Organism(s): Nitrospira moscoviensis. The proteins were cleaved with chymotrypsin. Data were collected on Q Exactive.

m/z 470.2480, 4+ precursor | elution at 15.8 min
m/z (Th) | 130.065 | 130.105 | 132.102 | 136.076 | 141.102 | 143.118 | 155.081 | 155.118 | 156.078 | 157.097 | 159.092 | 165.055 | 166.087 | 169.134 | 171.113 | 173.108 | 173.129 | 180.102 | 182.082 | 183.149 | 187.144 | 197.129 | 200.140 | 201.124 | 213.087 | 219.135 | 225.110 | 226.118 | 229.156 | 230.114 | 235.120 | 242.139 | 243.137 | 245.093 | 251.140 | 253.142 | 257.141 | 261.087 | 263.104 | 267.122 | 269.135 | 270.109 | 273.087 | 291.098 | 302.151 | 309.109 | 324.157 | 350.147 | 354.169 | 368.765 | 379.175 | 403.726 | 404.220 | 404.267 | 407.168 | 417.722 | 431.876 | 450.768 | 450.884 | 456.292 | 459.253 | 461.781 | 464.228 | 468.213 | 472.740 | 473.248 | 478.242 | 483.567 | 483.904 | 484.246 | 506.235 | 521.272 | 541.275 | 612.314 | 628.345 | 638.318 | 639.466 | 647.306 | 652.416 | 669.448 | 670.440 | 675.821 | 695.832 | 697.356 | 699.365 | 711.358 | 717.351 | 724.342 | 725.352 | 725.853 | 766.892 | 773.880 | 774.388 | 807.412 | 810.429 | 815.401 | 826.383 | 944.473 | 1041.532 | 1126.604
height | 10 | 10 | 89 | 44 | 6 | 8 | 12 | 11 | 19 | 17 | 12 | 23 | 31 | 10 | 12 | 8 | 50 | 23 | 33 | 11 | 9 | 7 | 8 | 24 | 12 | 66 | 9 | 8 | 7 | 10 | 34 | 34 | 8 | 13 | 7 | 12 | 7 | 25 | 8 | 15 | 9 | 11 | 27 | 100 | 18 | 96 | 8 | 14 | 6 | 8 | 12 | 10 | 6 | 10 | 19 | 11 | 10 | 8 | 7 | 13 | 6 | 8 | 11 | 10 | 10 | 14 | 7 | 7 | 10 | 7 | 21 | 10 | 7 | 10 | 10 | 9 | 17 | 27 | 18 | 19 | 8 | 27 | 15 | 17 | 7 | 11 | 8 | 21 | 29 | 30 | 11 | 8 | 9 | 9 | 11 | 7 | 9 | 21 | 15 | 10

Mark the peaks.
132.10 y(1) +L; 219.14 y(2) +S; 157.10 b(2) +VG; 506.24 b(5) +PDH; 302.15 b(6)++ +P; 612.31 b(11)++; 725.35 b(13)++ +PE; 483.90 b(13)+++; 773.88 b(14)++ +P; 201.12 y(2)-H2O; 478.24 a(5); 725.85 b(13)++ M+1; 774.39 b(14)++ M+1

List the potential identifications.
VGPDHPHQAQRPEPISL
How sure: 99%
Next best: nothing close

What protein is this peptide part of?
Large ribosomal subunit protein uL13 (rplM, A0A0K2GC42), residues 126 to 142.